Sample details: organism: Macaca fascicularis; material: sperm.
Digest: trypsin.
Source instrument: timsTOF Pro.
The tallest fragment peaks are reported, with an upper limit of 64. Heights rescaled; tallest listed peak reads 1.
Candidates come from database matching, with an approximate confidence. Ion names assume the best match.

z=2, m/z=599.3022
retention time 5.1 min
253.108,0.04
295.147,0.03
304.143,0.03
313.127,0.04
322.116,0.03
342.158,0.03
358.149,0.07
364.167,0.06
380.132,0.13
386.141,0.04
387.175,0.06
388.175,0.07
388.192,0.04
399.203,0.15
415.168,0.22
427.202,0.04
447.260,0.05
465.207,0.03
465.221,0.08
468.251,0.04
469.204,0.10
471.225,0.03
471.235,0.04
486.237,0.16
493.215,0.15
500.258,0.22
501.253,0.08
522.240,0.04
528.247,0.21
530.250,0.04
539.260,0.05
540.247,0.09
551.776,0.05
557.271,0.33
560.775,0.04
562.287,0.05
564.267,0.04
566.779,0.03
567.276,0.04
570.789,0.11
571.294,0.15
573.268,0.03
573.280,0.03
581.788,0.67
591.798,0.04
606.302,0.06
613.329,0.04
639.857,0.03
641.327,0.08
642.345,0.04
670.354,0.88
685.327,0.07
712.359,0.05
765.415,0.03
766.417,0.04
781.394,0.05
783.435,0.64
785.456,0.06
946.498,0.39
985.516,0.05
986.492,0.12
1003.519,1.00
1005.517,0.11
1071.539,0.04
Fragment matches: 295.147 = y2-NH3, 358.149 = int. HGY, 387.175 = a4, 399.203 = y3, 415.168 = b4, 469.204 = y4-NH3, 471.225 = int. HGYI, 486.237 = y4, 500.258 = a5, 528.247 = b5, 539.260 = y5-H2O, 540.247 = y5-NH3, 557.271 = y5, 570.789 = y10++, 571.294 = y10++ iso1, 641.327 = b6, 670.354 = y6, 712.359 = b7, 766.417 = y7-NH3, 781.394 = b8-H2O, 783.435 = y7, 946.498 = y8, 985.516 = y9-H2O, 986.492 = y9-NH3, 1003.519 = y9
Proposed peptide: GHGYILASSHR, near certain
Modifications: none | Monoisotopic mass: 1196.6051 Da | Error: -12.7 ppm | Backbone bonds with an ion: 8 of 10 | Order not fixed by the main ion series: S9-R11